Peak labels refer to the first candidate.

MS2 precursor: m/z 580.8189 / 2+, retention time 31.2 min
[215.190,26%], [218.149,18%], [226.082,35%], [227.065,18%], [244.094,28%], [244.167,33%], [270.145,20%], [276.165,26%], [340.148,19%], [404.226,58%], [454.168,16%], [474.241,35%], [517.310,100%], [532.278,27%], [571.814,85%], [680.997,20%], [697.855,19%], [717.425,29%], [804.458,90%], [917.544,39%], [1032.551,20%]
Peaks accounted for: 276.17: y2, 404.23: y3, 517.31: y4, 717.43: y5, 804.46: y6, 917.54: y7, 244.09: b2, 226.08: b2-18, 227.07: b2-17, 340.15: b3-17, 571.81: p-18(2+)
Match: QDLSK(+72.02)LQTR
Certainty: 75%
Neutral mass: 1159.623 Da

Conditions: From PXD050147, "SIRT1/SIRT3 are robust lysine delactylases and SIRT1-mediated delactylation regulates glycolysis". Taxon: Homo sapiens. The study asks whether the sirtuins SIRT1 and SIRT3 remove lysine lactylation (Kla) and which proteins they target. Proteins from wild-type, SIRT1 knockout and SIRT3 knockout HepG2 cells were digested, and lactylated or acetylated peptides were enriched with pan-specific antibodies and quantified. The sample: strain: HepG2; material: cells; health: hepatoblastoma; genotype: SIRT1 knockout; extract: lysine lactylation peptide enrichment (pan anti-Kla). Enzymatic digestion was performed using trypsin. For these measurements the instrument was Q Exactive HF and fragmentation was done by HCD.